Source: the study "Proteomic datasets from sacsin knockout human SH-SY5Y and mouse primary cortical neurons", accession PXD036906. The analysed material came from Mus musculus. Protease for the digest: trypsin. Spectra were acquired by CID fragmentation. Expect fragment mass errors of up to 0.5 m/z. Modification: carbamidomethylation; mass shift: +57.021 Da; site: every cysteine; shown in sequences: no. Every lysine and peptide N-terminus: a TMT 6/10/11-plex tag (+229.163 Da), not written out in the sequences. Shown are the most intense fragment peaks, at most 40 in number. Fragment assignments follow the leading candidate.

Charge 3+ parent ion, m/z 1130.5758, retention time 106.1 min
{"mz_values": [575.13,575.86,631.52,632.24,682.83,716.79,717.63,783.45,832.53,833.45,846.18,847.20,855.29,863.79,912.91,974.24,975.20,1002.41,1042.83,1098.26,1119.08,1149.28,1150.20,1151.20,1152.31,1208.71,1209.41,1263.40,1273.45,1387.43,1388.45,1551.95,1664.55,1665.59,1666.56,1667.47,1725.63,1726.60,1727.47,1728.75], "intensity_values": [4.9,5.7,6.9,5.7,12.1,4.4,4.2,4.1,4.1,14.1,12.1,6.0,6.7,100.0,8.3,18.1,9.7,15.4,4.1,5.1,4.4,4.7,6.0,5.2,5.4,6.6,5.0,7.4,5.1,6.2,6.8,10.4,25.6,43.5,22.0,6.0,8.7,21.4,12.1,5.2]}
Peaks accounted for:
ion	m/z
y7	846.18
y7 13C	847.20
y16++	863.79
y17++	912.91
y9	974.24
y9 13C	975.20
b16++	1002.41
b8	1149.28
b19++	1152.31
b22-H2O++	1263.40
y12	1273.45
y13	1387.43
b13	1664.55
y16	1725.63
Ranked matches:
1. YPSVACEILTSDVPQINDALGADESLLNR (90%)
Modified residues: only the fixed ones | Molecular formula: C143[13C]4H238N37[15N]O51S | Calculated mass: 3388.7023 Da | Explained intensity: 50% | Bond coverage: 8 of 28 | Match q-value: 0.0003 | Measured neutral mass: 3388.706 Da